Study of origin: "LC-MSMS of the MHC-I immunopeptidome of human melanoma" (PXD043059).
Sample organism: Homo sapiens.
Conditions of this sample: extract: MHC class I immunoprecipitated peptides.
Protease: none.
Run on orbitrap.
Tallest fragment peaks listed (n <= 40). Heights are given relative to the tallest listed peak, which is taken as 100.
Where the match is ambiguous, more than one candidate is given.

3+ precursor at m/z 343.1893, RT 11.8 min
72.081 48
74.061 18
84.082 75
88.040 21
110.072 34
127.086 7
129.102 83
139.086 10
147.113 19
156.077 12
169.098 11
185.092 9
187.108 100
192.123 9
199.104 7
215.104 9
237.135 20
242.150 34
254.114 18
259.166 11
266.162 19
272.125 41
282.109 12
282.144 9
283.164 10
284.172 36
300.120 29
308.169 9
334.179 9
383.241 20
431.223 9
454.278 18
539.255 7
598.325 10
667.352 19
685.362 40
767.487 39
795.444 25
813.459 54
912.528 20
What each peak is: 147.11 = y1+, 74.06 = y1++, 284.17 = y2+, 383.24 = y3+, 192.12 = y3++, 454.28 = y4+, 598.33 = y6+, 685.36 = y7+, 813.46 = y8+, 912.53 = y9+, 215.10 = b2+, 129.10 = y1-H2O+, 266.16 = y2-H2O+, 667.35 = y7-H2O+, 334.18 = y7-H2O++, 795.44 = y8-H2O+, 88.04 = a1+, 187.11 = a2+, 237.14 = internal-VH, 72.08 = imm(V), 84.08 = imm(K-NH3), 110.07 = imm(H)
Ranking:
1. DVKSGSAVHK [0.99]
Modified residues: none; Monoisotopic mass: 1026.5458 Da; Error: +0.3 ppm; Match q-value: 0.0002; Organism: Homo sapiens; Precursor neutral mass: 1026.546 Da